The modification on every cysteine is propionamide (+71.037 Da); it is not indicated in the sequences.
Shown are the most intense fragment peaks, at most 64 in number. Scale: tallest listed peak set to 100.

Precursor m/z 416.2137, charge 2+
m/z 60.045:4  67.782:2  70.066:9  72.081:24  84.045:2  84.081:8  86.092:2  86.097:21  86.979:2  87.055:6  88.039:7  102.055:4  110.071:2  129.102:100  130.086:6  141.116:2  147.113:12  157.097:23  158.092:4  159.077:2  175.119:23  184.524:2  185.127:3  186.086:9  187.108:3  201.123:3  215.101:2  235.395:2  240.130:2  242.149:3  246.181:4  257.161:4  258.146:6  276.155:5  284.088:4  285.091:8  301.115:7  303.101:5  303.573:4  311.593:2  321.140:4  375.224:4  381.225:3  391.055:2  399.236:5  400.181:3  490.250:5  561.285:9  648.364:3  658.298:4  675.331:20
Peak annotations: y1 +K at 147.113, y2 +E at 276.155, y3 +V at 375.224, y4 +D at 490.250, y5 +A at 561.285, y6 +N at 675.331, b2 +GV at 157.097, y1-NH3 at 130.086, y2-H2O at 258.146, y6-NH3 at 658.298, a2 at 129.102, int NA-CO at 158.092, int NA at 186.086, int DV-CO at 187.108, int DV at 215.101, int NAD at 301.115, int VNAD at 400.181, V immonium at 72.081, E-H2O immonium at 84.045, K-NH3 immonium at 84.081, N immonium at 87.055, D immonium at 88.039, E immonium at 102.055
Plausible peptides:
1) GVNADVEK [confident]
Calculated mass: 830.4134 Da; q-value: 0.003; Protein: DnaJ homolog subfamily C member 3 (DNAJC3, Q27968); Location: 32-39; Protein's organism: Bos taurus; Observed mass: 830.413 Da; Specificity: one end was not made by the enzyme

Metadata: The sample was obtained from Bos taurus. The sample: strain: German Holstein; material: kidney cortex and medulla; medium: total mixed ration, 15% crude protein. Digestion protease: trypsin. The instrument used was Q Exactive HF.